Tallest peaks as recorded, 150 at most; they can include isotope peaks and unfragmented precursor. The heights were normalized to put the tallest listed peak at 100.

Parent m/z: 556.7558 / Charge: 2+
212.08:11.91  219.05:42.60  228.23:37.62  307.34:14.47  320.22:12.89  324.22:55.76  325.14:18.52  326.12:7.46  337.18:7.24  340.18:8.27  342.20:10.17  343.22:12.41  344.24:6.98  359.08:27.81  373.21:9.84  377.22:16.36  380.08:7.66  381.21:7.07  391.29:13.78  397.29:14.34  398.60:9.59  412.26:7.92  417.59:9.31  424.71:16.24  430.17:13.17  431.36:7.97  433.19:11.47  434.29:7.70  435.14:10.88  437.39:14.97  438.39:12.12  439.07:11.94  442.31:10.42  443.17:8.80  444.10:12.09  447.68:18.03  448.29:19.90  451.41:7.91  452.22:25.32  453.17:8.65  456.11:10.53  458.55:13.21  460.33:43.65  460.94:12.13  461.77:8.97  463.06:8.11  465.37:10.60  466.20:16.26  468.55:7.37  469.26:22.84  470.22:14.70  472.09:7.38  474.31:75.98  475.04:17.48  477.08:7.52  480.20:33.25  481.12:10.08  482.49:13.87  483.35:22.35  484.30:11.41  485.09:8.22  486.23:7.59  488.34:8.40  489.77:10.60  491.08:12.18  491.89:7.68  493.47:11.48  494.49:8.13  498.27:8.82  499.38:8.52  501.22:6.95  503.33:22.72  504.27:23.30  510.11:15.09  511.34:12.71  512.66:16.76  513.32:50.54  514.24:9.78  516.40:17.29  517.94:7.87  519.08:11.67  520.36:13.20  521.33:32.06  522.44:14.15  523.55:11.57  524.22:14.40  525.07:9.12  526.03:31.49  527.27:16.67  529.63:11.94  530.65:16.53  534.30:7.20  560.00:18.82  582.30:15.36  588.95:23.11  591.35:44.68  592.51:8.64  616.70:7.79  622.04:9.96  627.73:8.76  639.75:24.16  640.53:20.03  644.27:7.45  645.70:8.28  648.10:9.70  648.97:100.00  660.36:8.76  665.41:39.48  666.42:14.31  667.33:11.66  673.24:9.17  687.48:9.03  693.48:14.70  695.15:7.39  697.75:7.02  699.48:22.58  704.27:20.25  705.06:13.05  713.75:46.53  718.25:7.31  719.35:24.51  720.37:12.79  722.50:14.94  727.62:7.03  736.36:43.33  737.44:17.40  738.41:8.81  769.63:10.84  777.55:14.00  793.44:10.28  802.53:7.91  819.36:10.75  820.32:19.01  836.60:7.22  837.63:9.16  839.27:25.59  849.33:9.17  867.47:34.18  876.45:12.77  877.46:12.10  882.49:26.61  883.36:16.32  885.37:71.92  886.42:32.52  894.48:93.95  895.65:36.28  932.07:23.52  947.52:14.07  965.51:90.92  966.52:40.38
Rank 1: VKYC[+57.0215]NAGTAE, 99%
PTMs: carbamidomethylation on C4
Formula: C46H73N13O17S
Calculated monoisotopic mass: 1111.4968 Da
Error: +0.2 ppm
Explained intensity: 26%
Backbone bonds with an ion: 7 of 9
Protein: Pyruvate carboxylase (pyr1, Q9UUE1)
Protein's organism: Schizosaccharomyces pombe
Ions assigned:
219.05,y(2)
320.22,y(3)
377.22,y(4)
448.29,y(5)
885.37,y(8)
228.23,b(2)
391.29,b(3)
665.41,b(5)
736.36,b(6)
793.44,b(7)
894.48,b(8)
965.51,b(9)
534.30,b(4)-NH3
719.35,b(6)-NH3
876.45,b(8)-H2O
947.52,b(9)-H2O
666.42,b(5) isotope
720.37,b(6)-NH3 isotope
737.44,b(6) isotope
886.42,y(8) isotope
895.65,b(8) isotope
966.52,b(9) isotope

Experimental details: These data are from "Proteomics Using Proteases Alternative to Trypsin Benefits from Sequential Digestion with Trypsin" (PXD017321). Organism(s): Schizosaccharomyces pombe OY26. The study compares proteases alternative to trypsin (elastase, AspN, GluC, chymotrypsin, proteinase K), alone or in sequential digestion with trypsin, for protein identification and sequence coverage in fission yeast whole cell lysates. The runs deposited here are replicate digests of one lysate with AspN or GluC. The proteins were cleaved with Glu-C. Measured on LTQ Orbitrap Elite (CID). Fragments were measured at unit resolution, so match them within 0.5 m/z.